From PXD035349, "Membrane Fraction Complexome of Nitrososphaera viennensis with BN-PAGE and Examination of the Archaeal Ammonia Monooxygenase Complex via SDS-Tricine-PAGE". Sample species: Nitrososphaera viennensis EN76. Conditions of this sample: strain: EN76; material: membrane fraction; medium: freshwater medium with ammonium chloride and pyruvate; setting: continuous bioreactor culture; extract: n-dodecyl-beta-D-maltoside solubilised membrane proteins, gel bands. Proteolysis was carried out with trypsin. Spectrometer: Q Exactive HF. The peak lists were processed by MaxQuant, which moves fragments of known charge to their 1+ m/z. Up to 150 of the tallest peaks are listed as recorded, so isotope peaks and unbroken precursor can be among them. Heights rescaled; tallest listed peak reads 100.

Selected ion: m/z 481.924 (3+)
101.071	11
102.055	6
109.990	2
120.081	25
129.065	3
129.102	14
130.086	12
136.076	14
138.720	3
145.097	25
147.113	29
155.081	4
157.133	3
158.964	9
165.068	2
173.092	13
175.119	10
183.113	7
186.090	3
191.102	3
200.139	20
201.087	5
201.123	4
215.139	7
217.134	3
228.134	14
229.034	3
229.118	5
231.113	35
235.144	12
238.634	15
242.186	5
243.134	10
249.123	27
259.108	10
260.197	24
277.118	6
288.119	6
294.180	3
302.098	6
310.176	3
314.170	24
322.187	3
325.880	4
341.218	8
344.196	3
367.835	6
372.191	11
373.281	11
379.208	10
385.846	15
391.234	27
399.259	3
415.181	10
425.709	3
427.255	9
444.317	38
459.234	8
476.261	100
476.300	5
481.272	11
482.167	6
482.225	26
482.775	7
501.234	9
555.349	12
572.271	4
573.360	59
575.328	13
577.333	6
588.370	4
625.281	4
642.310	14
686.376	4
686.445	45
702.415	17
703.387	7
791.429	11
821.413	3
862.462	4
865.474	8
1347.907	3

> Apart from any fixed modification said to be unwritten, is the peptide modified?
None.

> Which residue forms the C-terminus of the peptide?
R, that is, arginine.

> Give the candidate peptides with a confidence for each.
NLLDADVQVPGFR (0.99)

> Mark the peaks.
Imm-Q at 101.071 | Imm-F at 120.081 | y1 at 175.119 | a2 at 200.139 | b2 at 228.134 | y4++ at 238.634 | internal-DAD at 302.098 | y2 at 322.187 | b3 at 341.218 | y3 at 379.208 | internal-LDAD at 415.181 | y4-NH3 at 459.234 | y4 at 476.261 | y5 at 575.328 | b6-NH3 at 625.281 | b6 at 642.310 | y6 at 703.387

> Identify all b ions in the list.
b2, b3 and b6.

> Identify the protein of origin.
Protein translocase subunit SecY (secY, A0A060HJD1), residues 388 to 400.

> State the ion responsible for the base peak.
Ion y4 is the peak at m/z 476.261: the last 4 residues (PGFR), charge 1+.

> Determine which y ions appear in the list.
y1, y2, y3, y4, y5 and y6.